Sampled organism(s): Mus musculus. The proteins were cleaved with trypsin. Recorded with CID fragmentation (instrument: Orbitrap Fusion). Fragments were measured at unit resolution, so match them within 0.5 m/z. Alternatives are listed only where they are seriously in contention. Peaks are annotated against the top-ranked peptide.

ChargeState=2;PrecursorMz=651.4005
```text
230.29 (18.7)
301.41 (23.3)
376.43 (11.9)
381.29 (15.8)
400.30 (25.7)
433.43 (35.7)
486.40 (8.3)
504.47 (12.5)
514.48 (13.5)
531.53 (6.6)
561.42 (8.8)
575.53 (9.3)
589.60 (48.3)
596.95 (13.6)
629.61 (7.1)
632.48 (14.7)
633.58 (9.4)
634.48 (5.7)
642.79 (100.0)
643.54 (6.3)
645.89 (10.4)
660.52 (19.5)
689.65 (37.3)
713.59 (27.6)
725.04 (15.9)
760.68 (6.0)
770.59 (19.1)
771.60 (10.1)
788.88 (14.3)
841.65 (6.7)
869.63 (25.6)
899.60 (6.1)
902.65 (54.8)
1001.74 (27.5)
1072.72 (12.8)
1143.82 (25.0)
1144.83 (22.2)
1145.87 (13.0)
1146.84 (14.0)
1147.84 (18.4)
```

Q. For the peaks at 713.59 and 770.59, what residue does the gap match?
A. The gap amounts to 57.00; the matching residue is glycine (G) at residue mass 57.02.

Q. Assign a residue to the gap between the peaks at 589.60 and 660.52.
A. The step is 70.92; alanine (A) has residue mass 71.04 and matches it.

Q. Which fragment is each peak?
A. 376.43 [y1], 433.43 [y2], 589.60 [y4], 660.52 [y5], 902.65 [y7], 1001.74 [y8], 301.41 [b1], 400.30 [b2], 514.48 [b3], 713.59 [b5], 770.59 [b6], 869.63 [b7], 643.54 [y5-17], 486.40 [a3], 841.65 [a7], 642.79 [precursor-18(2+)]

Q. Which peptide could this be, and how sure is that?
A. (tmt)-AVNQAGVGK(tmt) (0.99)

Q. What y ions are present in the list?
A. y1, y2, y4, y5, y7 and y8.